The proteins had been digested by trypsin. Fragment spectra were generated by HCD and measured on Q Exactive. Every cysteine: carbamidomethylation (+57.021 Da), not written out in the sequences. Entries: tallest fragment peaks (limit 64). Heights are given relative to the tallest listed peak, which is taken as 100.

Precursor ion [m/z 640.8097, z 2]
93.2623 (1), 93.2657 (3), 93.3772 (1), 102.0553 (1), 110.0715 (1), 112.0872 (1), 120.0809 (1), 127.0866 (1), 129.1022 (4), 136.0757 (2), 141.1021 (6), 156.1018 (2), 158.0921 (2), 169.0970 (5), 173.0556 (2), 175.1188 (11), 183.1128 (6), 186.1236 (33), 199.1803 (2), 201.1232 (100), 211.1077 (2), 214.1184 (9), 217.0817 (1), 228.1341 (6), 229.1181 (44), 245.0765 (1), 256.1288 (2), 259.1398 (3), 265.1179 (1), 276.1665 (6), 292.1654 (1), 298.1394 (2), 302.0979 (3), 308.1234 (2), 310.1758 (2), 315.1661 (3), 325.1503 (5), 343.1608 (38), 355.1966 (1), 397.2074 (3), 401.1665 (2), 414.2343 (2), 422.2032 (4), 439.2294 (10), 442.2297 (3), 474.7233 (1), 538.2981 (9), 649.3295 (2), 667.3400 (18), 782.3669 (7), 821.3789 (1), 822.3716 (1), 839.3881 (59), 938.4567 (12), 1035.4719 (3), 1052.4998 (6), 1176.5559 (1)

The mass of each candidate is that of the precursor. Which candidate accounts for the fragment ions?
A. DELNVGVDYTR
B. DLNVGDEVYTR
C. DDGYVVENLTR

The answer is B. Totals of matched b and y ions: 4 for A, 12 for B and 2 for C.

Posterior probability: 0.99
Peak annotations: 201.1232 a2; 839.3881 y7; 229.1181 b2; 343.1608 b3; 186.1236 int NV-CO; 667.3400 y5; 938.4567 y8; 175.1188 y1; 439.2294 y3; 538.2981 y4; 214.1184 int NV; 782.3669 y6; 1052.4998 y9; 276.1665 y2; 228.1341 int LN; 325.1503 b3-H2O; 422.2032 y3-NH3; 442.2297 b4; 1035.4719 y9-NH3; 302.0979 int GDE; 259.1398 y2-NH3; 315.1661 a3; 136.0757 Y immonium; 414.2343 a4; 401.1665 int VGDE; 649.3295 y5-H2O; 173.0556 int GD; 158.0921 y1-NH3; 211.1077 b2-H2O; 217.0817 int DE-CO; 112.0872 R-NH3 immonium; 102.0553 E immonium; 821.3789 y7-H2O; 245.0765 int DE; 265.1179 int YT